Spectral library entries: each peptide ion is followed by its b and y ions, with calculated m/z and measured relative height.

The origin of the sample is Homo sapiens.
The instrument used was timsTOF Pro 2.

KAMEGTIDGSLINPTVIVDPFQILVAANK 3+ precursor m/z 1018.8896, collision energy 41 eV
259.126 49 b5^2+
550.827 686 y10^2+
615.382 454 y6
618.292 302 b6
665.837 626 b13^2+
714.364 740 b14^2+
714.417 567 y13^2+
731.376 427 b7
764.887 999 b15^2+
814.422 378 b16^2+
814.475 378 y15^2+
846.403 437 b8
856.525 286 y8
863.001 491 y16^2+
870.964 508 b17^2+
920.022 421 y17^2+
920.498 886 b18^2+
978.011 373 b19^2+
990.456 373 b10
1003.594 340 y9
1026.538 135 b20^2+
1100.646 302 y10
1103.540 308 b11
1215.673 232 y11
1216.624 232 b12
1314.742 221 y12
1330.667 248 b13
1427.826 184 y13

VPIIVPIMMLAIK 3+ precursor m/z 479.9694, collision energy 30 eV
310.213 745 b3
423.297 999 b4
522.365 796 b5
619.418 898 b6
706.399 711 y6

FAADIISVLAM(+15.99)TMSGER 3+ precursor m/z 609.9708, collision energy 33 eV
405.177 346 b4
414.173 889 y7^2+
448.215 205 y4
518.261 559 b5
579.255 637 y5
599.284 71 y11^2+
680.303 433 y6
718.377 834 b7
817.445 519 b8
827.339 999 y7
898.376 543 y8
1011.460 393 y9

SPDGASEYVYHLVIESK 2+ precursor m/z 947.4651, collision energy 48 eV
300.119 619 b3
357.140 61 b4
428.178 999 b5
476.271 386 y4
515.210 362 b6
575.340 147 y5
644.252 846 b7
688.424 619 y6
807.316 454 b8
825.483 355 y7
906.384 368 b9
988.546 294 y8
1069.447 319 b10
1087.615 527 y9
1250.678 221 y10
1319.590 264 b12
1379.721 349 y11
1418.659 429 b13
1466.753 533 y12
1537.790 349 y13

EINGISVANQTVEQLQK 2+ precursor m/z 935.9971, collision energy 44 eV
357.177 740 b3
388.255 577 y3
414.198 465 b4
516.314 620 y4
527.282 947 b5
614.314 612 b6
645.357 732 y5
713.383 491 b7
744.425 921 y6
784.420 448 b8
845.473 594 y7
898.463 577 b9
973.531 999 y8
1026.521 680 b10
1087.574 861 y9
1158.611 836 y10
1257.680 77 y11
1344.712 301 y12
1514.817 276 y14

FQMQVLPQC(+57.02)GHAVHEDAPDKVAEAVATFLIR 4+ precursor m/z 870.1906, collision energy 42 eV
276.134 775 b2
407.175 276 b3
535.233 594 b4
634.302 999 b5
649.403 568 y5
765.438 956 y14^2+
819.509 474 y7
844.439 77 b7
890.546 336 y8
1019.588 276 y9
1076.573 577 y20^2+
1090.625 456 y10
1145.031 784 b20^2+
1173.614 680 y22^2+
1379.657 612 b25^2+
1665.840 86 y30^2+

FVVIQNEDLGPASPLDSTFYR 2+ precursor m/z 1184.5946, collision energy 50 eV
338.182 999 y2
346.213 257 b3
459.297 345 b4
485.251 500 y3
586.298 624 y4
587.355 558 b5
673.330 375 y5
701.398 463 b6
788.357 500 y6
830.441 279 b7
901.441 485 y7
945.468 485 b8
998.494 779 y8
1058.552 742 b9
1085.526 470 y9
1115.573 448 b10
1156.563 676 y10
1253.616 492 y11
1283.663 397 b12
1310.638 419 y12
1423.722 235 y13
1538.749 521 y14
1695.859 558 b16

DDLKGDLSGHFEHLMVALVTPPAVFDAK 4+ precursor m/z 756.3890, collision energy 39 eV
218.150 534 y2
333.177 342 y3
374.205 427 y7^2+
379.190 38 b7^2+
422.732 427 y8^2+
480.245 246 y4
579.314 35 y5
579.332 342 y11^2+
644.289 192 b6
650.351 269 y6
657.802 300 b12^2+
726.331 503 b13^2+
747.404 338 y7
757.373 300 b7
782.873 353 b14^2+
844.456 999 y8
848.393 611 b15^2+
897.928 384 b16^2+
901.426 261 b9
933.446 415 b17^2+
945.504 338 y9
989.988 507 b18^2+
1039.522 184 b19^2+
1044.572 123 y10
1090.046 280 b20^2+
1090.072 503 y20^2+
1157.656 169 y11
1228.694 38 y12

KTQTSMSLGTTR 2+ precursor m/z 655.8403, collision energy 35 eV
434.236 737 y4
634.352 724 y6
677.329 961 b6
765.392 874 y7
852.424 999 y8
953.472 662 y9
1081.531 662 y10
1182.578 724 y11

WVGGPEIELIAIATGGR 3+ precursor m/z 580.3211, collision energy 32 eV
289.162 375 y3
390.210 555 y4
461.247 882 y5
574.331 434 y6
626.293 478 b6
645.368 999 y7
739.377 331 b7
758.452 409 y8
868.420 439 b8
871.536 249 y9
981.504 400 b9
1000.579 171 y10
1094.588 253 b10
1165.625 370 b11

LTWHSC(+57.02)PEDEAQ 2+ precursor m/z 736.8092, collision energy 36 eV
218.114 615 y2
347.156 695 y3
462.183 450 y4
538.277 827 b4
625.309 132 b5
688.278 708 y6
785.340 999 b6
882.393 357 b7
935.341 291 y8
1011.435 304 b8
1072.400 324 y9
1126.462 404 b9
1255.505 754 b10
1258.479 66 y10
1326.542 589 b11

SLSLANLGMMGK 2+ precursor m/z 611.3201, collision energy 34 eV
288.155 467 b3
335.175 423 y3
466.215 190 y4
523.237 999 y5
586.320 353 b6
636.321 456 y6
750.364 516 y7
821.401 619 y8
934.485 358 y9
1021.517 440 y10